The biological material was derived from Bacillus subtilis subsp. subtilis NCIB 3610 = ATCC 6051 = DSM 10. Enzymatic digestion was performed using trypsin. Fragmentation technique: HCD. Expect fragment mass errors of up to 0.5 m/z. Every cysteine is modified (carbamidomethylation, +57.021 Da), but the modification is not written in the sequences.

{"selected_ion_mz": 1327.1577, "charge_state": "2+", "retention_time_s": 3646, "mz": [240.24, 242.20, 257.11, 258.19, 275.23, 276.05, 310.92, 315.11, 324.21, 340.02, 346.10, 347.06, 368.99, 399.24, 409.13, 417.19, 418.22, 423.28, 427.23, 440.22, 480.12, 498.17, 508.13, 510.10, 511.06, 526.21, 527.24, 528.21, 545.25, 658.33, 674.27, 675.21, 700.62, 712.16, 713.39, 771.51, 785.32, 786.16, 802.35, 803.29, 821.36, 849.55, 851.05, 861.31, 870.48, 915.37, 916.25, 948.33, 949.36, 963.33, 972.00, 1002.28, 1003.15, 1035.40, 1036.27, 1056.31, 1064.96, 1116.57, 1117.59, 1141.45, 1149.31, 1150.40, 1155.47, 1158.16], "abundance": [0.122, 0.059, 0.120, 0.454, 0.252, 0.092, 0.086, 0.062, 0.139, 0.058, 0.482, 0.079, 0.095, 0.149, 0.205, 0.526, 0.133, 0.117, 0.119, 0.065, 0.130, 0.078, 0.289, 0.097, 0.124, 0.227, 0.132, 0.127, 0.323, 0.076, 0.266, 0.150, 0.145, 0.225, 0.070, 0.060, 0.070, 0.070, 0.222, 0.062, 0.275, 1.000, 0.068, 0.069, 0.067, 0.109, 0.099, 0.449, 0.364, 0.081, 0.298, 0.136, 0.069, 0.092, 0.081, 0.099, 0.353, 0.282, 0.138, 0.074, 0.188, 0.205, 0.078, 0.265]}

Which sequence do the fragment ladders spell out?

A neutral mass of 2652.301 Da follows from the precursor at m/z 1327.1577 with charge 2+.

y series, read from the C-terminus, starting from water plus a proton (19.018):
y2 275.23: +256.21 = a gap consistent with K/Q + K/Q
y3 346.10: +70.87 = A
y4 417.19: +71.09 = A
y5 545.25: +128.06 = K/Q
y6 674.27: +129.02 = E
y7 802.35: +128.08 = K/Q
y8 915.37: +113.02 = L/I
y9 1002.28: +86.91 = S
y10 1116.57: +114.29 = N
From: last y ion; to: whole peptide (MH+); difference: 1536.74 = a gap, not read here

Series: b; read from: N-terminus; start: a proton (1.007):
b? 340.02: +339.01 = a gap, not read here
b? 427.23: +87.21 = S
b? 526.21: +98.98 = V
b? 712.16: +185.95 = W
b? 849.55: +137.39 = H
b? 948.33: +98.78 = V
b? 1035.40: +87.07 = S
b? 1149.31: +113.91 = N

b 1149.31 plus y 1116.57 differs from the neutral mass plus two protons by 388.44 = a gap, not read here

So far the sequence reads (339.01 Da)SVWHVSN(388.44 Da)NSL(K/Q)E(K/Q)AA(256.21 Da), with masses in place of the unread parts. Leu and Ile weigh the same, so both are written L.

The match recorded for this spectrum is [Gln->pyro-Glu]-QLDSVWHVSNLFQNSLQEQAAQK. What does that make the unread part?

339.01 Da is [Gln->pyro-Glu]-QLD, whose residues add up to 339.143.
388.44 Da is LFQ, whose residues add up to 388.211.
256.21 Da is QK, whose residues add up to 256.154.
Total: 2652.293 Da calculated, 2652.301 Da from the precursor.

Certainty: very high, 99%
Fragment assignments: [(257.11, "y2-H2O"), (275.23, "y2"), (340.02, "b3"), (346.10, "y3"), (399.24, "y4-H2O or a4"), (409.13, "b4-H2O"), (417.19, "y4"), (418.22, "y4 13C"), (427.23, "b4"), (498.17, "a5"), (508.13, "b5-H2O"), (526.21, "b5"), (545.25, "y5"), (674.27, "y6"), (675.21, "y6 13C"), (712.16, "b6"), (785.32, "y7-NH3"), (802.35, "y7"), (803.29, "y7 13C"), (821.36, "a7"), (849.55, "b7"), (915.37, "y8"), (948.33, "b8"), (1002.28, "y9"), (1003.15, "y9 13C"), (1035.40, "b9"), (1064.96, "y18++"), (1116.57, "y10"), (1117.59, "y10 13C"), (1149.31, "b10")]